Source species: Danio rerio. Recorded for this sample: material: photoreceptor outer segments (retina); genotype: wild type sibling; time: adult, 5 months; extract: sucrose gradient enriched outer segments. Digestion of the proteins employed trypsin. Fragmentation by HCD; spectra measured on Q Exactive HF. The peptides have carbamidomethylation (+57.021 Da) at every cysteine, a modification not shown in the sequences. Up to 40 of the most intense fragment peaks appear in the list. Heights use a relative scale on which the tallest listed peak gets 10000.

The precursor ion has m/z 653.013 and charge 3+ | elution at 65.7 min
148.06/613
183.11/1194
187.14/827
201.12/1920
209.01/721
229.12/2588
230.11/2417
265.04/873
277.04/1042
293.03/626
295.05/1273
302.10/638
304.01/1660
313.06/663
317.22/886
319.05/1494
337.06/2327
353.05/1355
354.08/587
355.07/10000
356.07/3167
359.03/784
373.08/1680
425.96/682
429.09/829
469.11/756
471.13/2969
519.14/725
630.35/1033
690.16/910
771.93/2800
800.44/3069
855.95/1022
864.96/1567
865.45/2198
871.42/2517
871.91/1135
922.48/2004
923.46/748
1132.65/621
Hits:
#1 LDEGPSVQTVLTREDGLK	good
Chemical formula: C83H141N23O31
Calculated mass: 1956.0164 Da
Share of listed intensity explained: 30%
Backbone bonds with an ion: 6 of 17
Species: Danio rerio
Precursor neutral mass: 1956.017 Da
Labelled peaks: y3+ = 317.22, y11++ = 630.35, y14++ = 771.93, y15++ = 800.44, y16++ = 864.96, y17++ = 922.48, b2+ = 229.12, y16-H2O++ = 855.95, a2+ = 201.12, internal DEG = 302.10, y16++ isotope = 865.45